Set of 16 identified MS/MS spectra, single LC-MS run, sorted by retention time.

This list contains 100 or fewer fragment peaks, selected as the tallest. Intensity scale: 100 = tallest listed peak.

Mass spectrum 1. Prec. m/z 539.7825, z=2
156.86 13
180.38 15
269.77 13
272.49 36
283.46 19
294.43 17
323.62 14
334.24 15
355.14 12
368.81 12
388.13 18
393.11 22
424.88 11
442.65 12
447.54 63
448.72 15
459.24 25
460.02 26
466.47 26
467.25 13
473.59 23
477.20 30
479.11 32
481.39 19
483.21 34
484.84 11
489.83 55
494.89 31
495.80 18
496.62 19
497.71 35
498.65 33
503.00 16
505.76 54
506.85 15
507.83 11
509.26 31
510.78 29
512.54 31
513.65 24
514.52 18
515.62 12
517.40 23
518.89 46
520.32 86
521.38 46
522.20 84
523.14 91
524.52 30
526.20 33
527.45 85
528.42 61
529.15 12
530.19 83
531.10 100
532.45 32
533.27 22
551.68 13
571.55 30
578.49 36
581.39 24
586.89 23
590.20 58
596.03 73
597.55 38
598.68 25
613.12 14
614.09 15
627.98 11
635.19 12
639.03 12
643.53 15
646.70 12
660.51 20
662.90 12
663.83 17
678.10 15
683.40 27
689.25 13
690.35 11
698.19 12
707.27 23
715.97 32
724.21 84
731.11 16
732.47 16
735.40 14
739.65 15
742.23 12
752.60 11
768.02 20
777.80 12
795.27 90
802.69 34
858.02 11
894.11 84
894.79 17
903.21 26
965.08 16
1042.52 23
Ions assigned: {"y4": 509.26, "y5": 596.03, "y6": 724.21, "y7": 795.27, "y8(2+)": 447.54, "b4": 355.14, "b5": 483.21}
Best match: LAVAQSNTM[+15.9949]K (0.99)
Molecular formula: C44H79N13O16S; Stretches of unproven order: L1-A2, N7-K10

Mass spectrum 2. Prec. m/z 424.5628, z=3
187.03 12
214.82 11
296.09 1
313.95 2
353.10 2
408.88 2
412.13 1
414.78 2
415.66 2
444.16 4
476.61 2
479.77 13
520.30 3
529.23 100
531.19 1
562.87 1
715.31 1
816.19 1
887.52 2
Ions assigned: {"y8": 816.19, "y9(2+)": 444.16, "y10(2+)": 479.77, "y11(2+)": 529.23, "b2": 214.82, "y11-H2O(2+)": 520.30, "a2": 187.03}
Best match: TIVAATSSGHTAR (0.90)
Molecular formula: C52H90N18O19; Stretches of unproven order: T1-I2, T6-R13

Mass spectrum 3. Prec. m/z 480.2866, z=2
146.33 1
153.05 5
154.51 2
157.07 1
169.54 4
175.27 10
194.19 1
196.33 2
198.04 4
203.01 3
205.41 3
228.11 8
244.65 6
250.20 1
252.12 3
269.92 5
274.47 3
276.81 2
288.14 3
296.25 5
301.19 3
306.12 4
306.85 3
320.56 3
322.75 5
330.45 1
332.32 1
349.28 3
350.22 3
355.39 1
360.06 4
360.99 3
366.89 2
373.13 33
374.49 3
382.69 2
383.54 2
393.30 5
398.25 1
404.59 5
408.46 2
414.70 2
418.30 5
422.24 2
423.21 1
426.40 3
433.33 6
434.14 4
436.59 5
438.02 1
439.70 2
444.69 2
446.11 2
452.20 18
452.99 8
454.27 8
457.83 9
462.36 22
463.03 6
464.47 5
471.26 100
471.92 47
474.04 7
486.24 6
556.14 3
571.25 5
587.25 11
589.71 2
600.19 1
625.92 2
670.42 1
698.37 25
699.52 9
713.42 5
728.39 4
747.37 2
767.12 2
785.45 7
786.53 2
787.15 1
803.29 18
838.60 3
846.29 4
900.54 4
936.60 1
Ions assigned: {"y1": 175.27, "y5": 587.25, "y7": 803.29, "b3": 373.13, "b4": 486.24, "b6": 698.37, "precursor-H2O(2+)": 471.26, "b6 13C": 699.52}
Best match: RTDLIVSR (0.98)
Molecular formula: C40H74N14O13; Stretches of unproven order: T2-D3, I5-V6

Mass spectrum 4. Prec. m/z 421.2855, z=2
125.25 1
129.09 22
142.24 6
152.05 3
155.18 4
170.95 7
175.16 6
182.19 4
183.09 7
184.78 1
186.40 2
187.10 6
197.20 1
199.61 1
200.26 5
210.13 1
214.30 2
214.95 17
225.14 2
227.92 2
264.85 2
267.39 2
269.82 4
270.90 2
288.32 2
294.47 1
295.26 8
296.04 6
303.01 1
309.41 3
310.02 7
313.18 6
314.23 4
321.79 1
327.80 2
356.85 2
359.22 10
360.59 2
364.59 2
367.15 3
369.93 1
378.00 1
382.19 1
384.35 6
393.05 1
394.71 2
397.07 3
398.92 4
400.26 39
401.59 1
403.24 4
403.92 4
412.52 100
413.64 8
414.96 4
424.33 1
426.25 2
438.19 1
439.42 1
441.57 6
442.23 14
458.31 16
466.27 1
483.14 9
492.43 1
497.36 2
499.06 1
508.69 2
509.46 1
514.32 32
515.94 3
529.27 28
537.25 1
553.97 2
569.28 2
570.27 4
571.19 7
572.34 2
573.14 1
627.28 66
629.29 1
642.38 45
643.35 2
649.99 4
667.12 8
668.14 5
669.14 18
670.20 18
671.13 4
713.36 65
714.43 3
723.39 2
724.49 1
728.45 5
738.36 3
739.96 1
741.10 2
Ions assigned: {"y1": 175.16, "y3": 359.22, "y4": 458.31, "y5": 529.27, "y6": 642.38, "y7": 713.36, "b2": 200.26, "b3": 313.18, "b4": 384.35, "b5": 483.14, "b2-H2O": 182.19, "b2-NH3": 183.09, "b3-H2O": 295.26, "b4-NH3": 367.15, "precursor-H2O(2+)": 412.52, "y6 13C": 643.35, "y7 13C": 714.43}
Best match: KAIAVALR (0.98)
Molecular formula: C38H72N12O9; Stretches of unproven order: A6-L7

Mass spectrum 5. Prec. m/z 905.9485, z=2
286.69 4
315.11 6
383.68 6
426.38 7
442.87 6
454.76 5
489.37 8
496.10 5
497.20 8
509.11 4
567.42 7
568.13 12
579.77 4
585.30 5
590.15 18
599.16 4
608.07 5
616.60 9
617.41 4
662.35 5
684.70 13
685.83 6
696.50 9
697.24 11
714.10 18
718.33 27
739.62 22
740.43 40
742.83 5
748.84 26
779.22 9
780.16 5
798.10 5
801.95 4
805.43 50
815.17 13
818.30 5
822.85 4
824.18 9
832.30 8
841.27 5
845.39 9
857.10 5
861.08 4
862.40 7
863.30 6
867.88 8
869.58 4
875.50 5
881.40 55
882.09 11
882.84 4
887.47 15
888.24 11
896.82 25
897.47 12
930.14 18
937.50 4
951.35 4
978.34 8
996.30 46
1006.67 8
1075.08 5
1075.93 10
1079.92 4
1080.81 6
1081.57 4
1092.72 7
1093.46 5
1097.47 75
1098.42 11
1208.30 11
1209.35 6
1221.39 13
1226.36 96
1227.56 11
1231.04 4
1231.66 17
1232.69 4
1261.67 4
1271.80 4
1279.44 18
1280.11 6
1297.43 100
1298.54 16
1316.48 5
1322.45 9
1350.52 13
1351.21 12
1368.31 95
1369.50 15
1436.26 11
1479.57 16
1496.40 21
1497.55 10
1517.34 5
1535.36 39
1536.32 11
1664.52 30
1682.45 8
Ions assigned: {"y5": 590.15, "y6": 718.33, "y7": 881.40, "y8": 996.30, "y9": 1097.47, "y10": 1226.36, "y11": 1297.43, "y12": 1368.31, "y12(2+)": 684.70, "y13": 1496.40, "y13(2+)": 748.84, "y14(2+)": 805.43, "y15(2+)": 862.40, "b3": 315.11, "b4": 442.87, "b7": 714.10, "b8": 815.17, "b9": 930.14, "b10": 1093.46, "b11": 1221.39, "b12": 1322.45, "b13": 1436.26, "b14": 1535.36, "b15": 1664.52, "y8-H2O": 978.34, "y10-H2O": 1208.30, "y11-H2O": 1279.44, "y12-H2O": 1350.52, "y13-NH3": 1479.57, "b5-H2O": 496.10, "b5-NH3": 497.20, "b6-NH3": 568.13, "b7-NH3": 697.24, "b8-NH3": 798.10, "precursor-H2O(2+)": 896.82, "y9 13C": 1098.42, "y11 13C": 1298.54, "y12 13C": 1369.50, "y13 13C": 1497.55, "b14 13C": 1536.32}
Best match: SNIQAAETDYKTNVEK (0.99)
Molecular formula: C76H123N21O30; Stretches of unproven order: none

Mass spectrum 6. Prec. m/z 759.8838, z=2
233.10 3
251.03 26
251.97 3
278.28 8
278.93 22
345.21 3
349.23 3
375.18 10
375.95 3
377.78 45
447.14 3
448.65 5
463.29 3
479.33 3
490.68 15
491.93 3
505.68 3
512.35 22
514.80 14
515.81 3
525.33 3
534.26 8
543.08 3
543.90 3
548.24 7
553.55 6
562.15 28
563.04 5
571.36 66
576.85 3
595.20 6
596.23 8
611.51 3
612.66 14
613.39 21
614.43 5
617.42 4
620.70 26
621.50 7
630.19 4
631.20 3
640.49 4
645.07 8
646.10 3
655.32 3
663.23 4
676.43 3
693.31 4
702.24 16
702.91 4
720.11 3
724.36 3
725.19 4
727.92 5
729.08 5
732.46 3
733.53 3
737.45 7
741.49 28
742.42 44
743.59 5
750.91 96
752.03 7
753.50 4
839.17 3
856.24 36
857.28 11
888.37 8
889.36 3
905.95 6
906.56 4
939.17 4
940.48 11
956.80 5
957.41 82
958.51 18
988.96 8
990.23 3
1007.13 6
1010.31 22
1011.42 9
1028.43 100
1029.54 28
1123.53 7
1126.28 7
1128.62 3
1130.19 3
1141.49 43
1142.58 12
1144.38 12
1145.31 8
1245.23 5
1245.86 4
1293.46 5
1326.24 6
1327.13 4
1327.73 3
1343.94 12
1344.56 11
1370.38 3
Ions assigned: {"y3": 375.18, "y4": 512.35, "y5": 613.39, "y6": 742.42, "y7": 856.24, "y8": 957.41, "y9": 1028.43, "y9(2+)": 514.80, "y10": 1141.49, "y10(2+)": 571.36, "y11(2+)": 620.70, "y12(2+)": 702.24, "b2": 278.93, "b3": 377.78, "b5": 562.15, "b6": 663.23, "b10": 1144.38, "b12": 1344.56, "y5-H2O": 595.20, "y5-NH3": 596.23, "y6-H2O": 724.36, "y8-NH3": 940.48, "y9-H2O": 1010.31, "y10-H2O": 1123.53, "b8-H2O": 888.37, "a2": 251.03, "a4": 463.29, "a5": 534.26, "precursor-H2O(2+)": 750.91, "b5 13C": 563.04, "y5 13C": 614.43, "y6 13C": 743.59, "y7 13C": 857.28, "y8 13C": 958.51, "y9-H2O 13C": 1011.42, "y9 13C": 1029.54, "y10 13C": 1142.58, "b10 13C": 1145.31}
Best match: DYVLATNETHTVR (0.99)
Molecular formula: C65H103N19O23; Stretches of unproven order: T11-V12

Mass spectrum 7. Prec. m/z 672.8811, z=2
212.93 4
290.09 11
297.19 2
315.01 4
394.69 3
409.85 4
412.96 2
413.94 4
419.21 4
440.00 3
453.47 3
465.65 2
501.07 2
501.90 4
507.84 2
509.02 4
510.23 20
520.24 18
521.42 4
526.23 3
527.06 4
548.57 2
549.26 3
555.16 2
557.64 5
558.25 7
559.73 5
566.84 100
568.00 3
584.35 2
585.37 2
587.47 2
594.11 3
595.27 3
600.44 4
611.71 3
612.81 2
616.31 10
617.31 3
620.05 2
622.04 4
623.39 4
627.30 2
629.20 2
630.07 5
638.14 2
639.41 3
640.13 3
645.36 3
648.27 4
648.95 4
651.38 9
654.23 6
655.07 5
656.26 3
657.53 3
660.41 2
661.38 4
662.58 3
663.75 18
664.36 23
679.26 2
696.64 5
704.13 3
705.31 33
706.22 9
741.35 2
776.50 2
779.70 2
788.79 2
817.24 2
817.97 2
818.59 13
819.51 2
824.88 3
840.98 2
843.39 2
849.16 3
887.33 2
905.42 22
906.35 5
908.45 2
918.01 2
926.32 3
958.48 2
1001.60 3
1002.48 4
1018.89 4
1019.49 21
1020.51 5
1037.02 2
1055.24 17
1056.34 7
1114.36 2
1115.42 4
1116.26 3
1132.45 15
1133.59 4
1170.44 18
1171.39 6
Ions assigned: {"y2": 290.09, "y3": 419.21, "y4": 520.24, "y5": 648.27, "y6": 705.31, "y7": 818.59, "y8": 905.42, "y9": 1019.49, "y10": 1132.45, "y10(2+)": 566.84, "y11(2+)": 616.31, "b11": 1170.44, "y8-H2O": 887.33, "y9-NH3": 1002.48, "b6-NH3": 623.39, "b9-H2O": 908.45, "b5-NH3 or y9(2+)": 510.23, "precursor-H2O(2+)": 663.75, "y4 13C": 521.42, "y6 13C": 706.22, "y7 13C": 819.51, "y8 13C": 906.35, "y9 13C": 1020.51, "y10 13C": 1133.59, "b11 13C": 1171.39}
Best match: LVINSLGKTEDR (0.99)
Molecular formula: C57H101N17O20; Stretches of unproven order: none

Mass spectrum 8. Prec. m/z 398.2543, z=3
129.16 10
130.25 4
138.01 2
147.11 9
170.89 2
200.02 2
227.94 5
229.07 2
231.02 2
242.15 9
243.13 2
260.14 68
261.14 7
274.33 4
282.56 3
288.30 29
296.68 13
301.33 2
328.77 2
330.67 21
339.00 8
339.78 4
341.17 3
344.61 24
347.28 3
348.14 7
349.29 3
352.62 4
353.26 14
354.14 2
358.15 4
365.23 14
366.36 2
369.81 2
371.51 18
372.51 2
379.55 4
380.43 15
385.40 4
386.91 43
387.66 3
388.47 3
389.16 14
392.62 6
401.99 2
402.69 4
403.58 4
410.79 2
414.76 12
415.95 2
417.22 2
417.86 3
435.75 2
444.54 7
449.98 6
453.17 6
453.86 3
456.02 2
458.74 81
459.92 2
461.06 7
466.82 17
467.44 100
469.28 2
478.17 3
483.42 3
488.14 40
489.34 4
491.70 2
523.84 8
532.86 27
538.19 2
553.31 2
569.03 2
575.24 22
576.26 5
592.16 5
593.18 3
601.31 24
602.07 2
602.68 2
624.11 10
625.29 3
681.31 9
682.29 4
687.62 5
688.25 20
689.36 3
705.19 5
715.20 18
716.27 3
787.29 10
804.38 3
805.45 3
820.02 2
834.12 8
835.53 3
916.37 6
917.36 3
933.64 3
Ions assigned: {"y1": 147.11, "y2": 260.14, "y3": 389.16, "y4": 488.14, "y5": 601.31, "y6": 715.20, "y7(2+)": 414.76, "y9(2+)": 532.86, "b3": 365.23, "b4": 478.17, "b5": 592.16, "b5(2+)": 296.68, "b6(2+)": 353.26, "b7": 804.38, "b8(2+)": 467.44, "y1-H2O": 129.16, "y2-H2O": 242.15, "b6-NH3(2+) or b6-H2O(2+)": 344.61, "b8-H2O(2+) or b8-NH3(2+)": 458.74, "b3 13C": 366.36, "y6 13C": 716.27}
Best match: KVHINIVEIK (0.99)
Molecular formula: C55H97N15O14; Stretches of unproven order: V2-H3

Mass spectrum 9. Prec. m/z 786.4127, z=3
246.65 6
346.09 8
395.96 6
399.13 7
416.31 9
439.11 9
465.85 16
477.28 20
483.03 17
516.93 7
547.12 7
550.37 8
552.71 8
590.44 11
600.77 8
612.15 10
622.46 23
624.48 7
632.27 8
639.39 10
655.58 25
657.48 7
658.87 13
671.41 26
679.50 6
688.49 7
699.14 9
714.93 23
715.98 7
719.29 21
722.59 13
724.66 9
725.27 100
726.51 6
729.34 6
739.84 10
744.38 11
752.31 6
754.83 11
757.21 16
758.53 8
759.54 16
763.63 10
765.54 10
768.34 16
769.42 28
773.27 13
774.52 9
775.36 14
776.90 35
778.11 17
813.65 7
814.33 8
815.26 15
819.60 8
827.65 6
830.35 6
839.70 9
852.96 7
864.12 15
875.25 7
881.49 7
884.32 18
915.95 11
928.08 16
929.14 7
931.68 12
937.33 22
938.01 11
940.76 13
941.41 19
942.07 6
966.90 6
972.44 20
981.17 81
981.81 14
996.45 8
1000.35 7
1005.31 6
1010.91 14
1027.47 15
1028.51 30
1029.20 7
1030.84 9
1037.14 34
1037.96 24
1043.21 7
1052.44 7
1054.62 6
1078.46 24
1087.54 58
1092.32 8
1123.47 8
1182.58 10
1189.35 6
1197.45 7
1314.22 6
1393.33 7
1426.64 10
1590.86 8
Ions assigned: {"y4": 477.28, "y5": 590.44, "y12(2+)": 729.34, "y14(2+)": 813.65, "y15(2+)": 864.12, "y16(2+)": 937.33, "y17(2+)": 981.17, "y18(2+)": 1037.14, "y19(2+)": 1087.54, "y19(3+)": 725.27, "b13(2+)": 714.93, "b14(2+)": 763.63, "b16(2+)": 884.32, "b17(2+)": 941.41, "b20(2+)": 1092.32, "y18-H2O(2+)": 1028.51}
Best match: AIVLSM[+15.9949]TPAERENPELLSQSR (0.99)
Molecular formula: C99H169N29O35S; Stretches of unproven order: A1-I2, P8-A9, E10-N13, E15-L16, S18-S20

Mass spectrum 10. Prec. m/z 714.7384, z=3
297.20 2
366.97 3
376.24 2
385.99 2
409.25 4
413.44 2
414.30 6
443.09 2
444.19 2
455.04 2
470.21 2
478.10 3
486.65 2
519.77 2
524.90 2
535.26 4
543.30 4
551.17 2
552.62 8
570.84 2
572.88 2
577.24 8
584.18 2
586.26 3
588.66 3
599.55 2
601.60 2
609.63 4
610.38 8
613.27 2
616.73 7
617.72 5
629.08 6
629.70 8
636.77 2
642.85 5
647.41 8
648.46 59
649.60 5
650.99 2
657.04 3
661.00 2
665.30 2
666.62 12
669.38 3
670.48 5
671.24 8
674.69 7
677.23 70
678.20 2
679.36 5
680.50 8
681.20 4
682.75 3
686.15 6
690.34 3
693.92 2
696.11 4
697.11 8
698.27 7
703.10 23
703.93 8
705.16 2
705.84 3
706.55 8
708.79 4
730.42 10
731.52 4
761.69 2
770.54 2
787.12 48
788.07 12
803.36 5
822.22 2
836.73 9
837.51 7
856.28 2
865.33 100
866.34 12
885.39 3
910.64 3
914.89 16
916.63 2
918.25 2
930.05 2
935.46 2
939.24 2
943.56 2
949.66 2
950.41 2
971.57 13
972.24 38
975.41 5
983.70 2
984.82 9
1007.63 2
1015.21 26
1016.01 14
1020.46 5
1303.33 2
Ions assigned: {"y6": 803.36, "y12(2+)": 666.62, "y13(2+)": 730.42, "y14(2+)": 787.12, "y15(2+)": 836.73, "y16(2+)": 865.33, "y16(3+)": 577.24, "y17(2+)": 914.89, "y17(3+)": 610.38, "y19(2+)": 971.57, "y19(3+)": 648.46, "y20(2+)": 1015.21, "y20(3+)": 677.23, "b5": 414.30, "b10": 910.64, "b15(2+)": 670.48, "b20(2+)": 984.82, "y20-H2O(3+)": 671.24}
Best match: LSGGVGVIKVGAATETELRER (0.99)
Molecular formula: C91H160N28O31; Stretches of unproven order: G11-E15, T16-E20

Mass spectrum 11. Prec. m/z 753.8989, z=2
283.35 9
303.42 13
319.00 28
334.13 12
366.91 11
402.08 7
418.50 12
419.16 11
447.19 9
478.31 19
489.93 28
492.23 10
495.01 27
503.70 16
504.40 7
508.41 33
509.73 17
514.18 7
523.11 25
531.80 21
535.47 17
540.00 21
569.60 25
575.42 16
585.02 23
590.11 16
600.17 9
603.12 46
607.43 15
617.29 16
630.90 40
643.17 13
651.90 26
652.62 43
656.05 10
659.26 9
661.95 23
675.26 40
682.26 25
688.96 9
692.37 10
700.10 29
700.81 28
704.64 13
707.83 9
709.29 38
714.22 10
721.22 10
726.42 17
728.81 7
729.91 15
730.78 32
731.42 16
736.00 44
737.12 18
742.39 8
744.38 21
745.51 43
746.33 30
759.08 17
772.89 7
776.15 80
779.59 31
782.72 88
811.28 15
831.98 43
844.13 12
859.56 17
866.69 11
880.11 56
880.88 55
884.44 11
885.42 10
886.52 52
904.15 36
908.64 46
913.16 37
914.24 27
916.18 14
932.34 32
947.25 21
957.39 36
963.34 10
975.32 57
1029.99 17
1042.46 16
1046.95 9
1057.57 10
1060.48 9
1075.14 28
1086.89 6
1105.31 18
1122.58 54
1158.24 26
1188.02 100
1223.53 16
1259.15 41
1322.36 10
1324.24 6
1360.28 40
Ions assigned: {"y3": 319.00, "y4": 447.19, "y6": 675.26, "y7": 776.15, "y8": 904.15, "y9": 975.32, "y10": 1122.58, "y12": 1322.36, "b6": 603.12, "b9": 947.25, "b10": 1060.48, "b13": 1360.28, "y10-NH3": 1105.31, "b4-H2O": 366.91, "b5-H2O": 514.18, "b6-H2O": 585.02, "precursor-NH3(2+)": 745.51}
Best match: ALAEFAQTDLQATK (0.99)
Molecular formula: C66H107N17O23; Stretches of unproven order: A1-L2, A3-E4, A12-T13

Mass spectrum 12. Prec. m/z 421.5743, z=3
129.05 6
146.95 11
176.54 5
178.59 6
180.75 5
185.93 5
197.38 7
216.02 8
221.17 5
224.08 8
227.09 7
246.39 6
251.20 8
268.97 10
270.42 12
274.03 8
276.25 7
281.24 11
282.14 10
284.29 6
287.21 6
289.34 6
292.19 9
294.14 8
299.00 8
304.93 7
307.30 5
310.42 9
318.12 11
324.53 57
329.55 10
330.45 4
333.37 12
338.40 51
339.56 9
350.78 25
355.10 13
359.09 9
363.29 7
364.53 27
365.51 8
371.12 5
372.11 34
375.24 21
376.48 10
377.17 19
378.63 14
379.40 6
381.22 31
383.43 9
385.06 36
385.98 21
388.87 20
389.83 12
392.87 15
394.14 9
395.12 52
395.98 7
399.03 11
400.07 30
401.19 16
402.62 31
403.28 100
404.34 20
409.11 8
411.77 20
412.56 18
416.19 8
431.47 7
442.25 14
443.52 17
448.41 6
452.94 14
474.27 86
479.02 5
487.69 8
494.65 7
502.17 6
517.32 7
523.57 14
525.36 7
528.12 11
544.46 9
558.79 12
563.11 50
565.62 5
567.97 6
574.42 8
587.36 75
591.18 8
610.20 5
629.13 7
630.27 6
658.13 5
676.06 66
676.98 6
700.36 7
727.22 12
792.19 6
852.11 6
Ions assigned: {"y1": 146.95, "y3": 359.09, "y4": 474.27, "y5": 587.36, "y5(2+)": 294.14, "y6": 700.36, "y6(2+)": 350.78, "b5": 563.11, "b6": 676.06, "b6(2+)": 338.40, "b7(2+)": 395.12, "b8(2+)": 452.94, "b9(2+)": 502.17, "b10(2+) or y10(2+)": 558.79, "b6 13C": 676.98}
Best match: M[+15.9949]KATDLIDVLK (0.99)
Molecular formula: C55H99N13O18S; Stretches of unproven order: M1-D5

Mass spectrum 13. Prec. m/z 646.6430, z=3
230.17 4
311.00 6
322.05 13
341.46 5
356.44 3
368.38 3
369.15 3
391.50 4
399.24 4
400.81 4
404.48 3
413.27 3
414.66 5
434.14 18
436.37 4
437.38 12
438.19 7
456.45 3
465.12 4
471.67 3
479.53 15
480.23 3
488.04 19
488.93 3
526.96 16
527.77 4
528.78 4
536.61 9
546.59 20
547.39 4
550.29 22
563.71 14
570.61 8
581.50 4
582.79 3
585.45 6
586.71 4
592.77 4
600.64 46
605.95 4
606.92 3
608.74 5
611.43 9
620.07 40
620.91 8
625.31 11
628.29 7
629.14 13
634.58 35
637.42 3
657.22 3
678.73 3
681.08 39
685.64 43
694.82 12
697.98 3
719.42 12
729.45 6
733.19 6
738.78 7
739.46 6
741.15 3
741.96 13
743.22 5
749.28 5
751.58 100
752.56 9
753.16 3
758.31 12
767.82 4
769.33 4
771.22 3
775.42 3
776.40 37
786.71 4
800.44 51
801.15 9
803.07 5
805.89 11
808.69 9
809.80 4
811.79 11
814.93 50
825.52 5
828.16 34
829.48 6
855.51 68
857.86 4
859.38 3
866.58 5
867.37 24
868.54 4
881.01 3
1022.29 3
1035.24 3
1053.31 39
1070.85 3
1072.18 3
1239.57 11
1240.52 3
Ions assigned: {"y2": 322.05, "y3": 437.38, "y4": 550.29, "y5": 681.08, "y6": 867.37, "y6(2+)": 434.14, "y8(2+)": 546.59, "y9(2+)": 611.43, "y12(2+)": 776.40, "y13(2+)": 811.79, "y14(2+)": 855.51, "b10(2+)": 536.61, "b11(2+)": 629.14, "b12(2+)": 694.82, "b13(2+)": 751.58, "b14(2+)": 808.69, "b11-H2O": 1239.57, "y6 13C": 868.54, "b11-H2O 13C": 1240.52}
Best match: EVSASKDEPQWMLDFR (0.99)
Molecular formula: C85H128N22O28S; Stretches of unproven order: E1-V2, S5-D7, P9-Q10, F15-R16

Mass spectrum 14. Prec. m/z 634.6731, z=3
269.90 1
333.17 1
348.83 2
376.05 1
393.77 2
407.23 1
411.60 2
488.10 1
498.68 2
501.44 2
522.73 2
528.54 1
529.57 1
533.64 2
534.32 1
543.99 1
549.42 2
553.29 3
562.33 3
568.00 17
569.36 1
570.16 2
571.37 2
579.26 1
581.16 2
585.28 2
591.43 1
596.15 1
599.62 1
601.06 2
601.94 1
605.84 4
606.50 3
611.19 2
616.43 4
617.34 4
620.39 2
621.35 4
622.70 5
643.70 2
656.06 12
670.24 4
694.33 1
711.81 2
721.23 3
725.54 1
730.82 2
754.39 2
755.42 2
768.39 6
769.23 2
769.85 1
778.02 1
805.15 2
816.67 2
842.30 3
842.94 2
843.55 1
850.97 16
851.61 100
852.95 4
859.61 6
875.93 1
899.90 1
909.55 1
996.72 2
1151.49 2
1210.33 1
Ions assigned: {"y12(2+)": 656.06, "y13(2+)": 721.23, "y15(2+)": 851.61, "y15(3+)": 568.00}
Best match: SIFNETLTSLHEGLVNK (0.99)
Molecular formula: C84H136N22O28; Stretches of unproven order: S1-I2, F3-N4, T6-K17

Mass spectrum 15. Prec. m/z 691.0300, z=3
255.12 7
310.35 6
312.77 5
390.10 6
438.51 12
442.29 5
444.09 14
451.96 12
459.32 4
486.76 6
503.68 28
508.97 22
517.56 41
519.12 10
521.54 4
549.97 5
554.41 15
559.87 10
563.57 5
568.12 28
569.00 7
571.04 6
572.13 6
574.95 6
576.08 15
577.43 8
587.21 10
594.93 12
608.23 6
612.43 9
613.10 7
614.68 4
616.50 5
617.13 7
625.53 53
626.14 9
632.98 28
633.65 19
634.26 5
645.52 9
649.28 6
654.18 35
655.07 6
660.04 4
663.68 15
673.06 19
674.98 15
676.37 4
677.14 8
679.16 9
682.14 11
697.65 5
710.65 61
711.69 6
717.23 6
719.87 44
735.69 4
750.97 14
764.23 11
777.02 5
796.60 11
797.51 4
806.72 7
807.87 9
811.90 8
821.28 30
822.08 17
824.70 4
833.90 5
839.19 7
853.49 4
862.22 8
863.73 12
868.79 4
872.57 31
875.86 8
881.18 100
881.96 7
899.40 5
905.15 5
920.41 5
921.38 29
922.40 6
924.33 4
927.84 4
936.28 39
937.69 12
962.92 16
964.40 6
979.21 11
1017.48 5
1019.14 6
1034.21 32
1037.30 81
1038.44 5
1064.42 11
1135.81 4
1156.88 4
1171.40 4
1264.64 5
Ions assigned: {"y6": 764.23, "y7": 821.28, "y8": 936.28, "y9": 1037.30, "y10(2+)": 576.08, "b10": 921.38, "b11": 1034.21, "b11(2+)": 517.56, "b12(2+)": 568.12, "b13(2+)": 625.53, "b14(2+)": 654.18, "b15(2+)": 719.87, "b17(2+)": 824.70, "b18(2+)": 881.18, "b19(2+)": 962.92, "b7-NH3": 677.14, "b15-H2O(2+)": 710.65, "y4-NH3 or y9(2+)": 519.12, "y12(2+) or y5": 632.98, "b10 13C": 922.40, "y9 13C": 1038.44}
Best match: TNHNGGILGGITDGMPIIYK (0.99)
Molecular formula: C91H147N25O28S; Stretches of unproven order: T1-G10, P16-I17

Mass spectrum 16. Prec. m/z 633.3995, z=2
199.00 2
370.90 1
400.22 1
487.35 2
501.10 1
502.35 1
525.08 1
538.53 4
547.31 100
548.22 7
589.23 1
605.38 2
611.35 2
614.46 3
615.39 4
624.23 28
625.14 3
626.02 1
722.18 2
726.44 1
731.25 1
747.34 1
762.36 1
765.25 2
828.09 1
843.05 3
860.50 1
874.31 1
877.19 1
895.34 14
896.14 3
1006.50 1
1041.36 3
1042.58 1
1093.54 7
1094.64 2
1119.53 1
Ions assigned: {"y5": 614.46, "y8": 895.34, "y10": 1093.54, "y10(2+)": 547.31, "precursor-H2O(2+)": 624.23, "y10 13C": 1094.64}
Best match: ATPTPAILQILK (0.99)
Molecular formula: C59H104N14O16; Stretches of unproven order: A1-T2, P3-T4, P5-I7, L8-K12

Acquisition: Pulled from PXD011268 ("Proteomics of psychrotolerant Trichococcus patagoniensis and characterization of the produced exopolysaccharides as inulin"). This sample is of Trichococcus patagoniensis origin. The protein sample was treated with trypsin for digestion. Note that the data were acquired on LTQ Orbitrap with CID fragmentation. The fragment scans are low resolution (about ±0.5 m/z).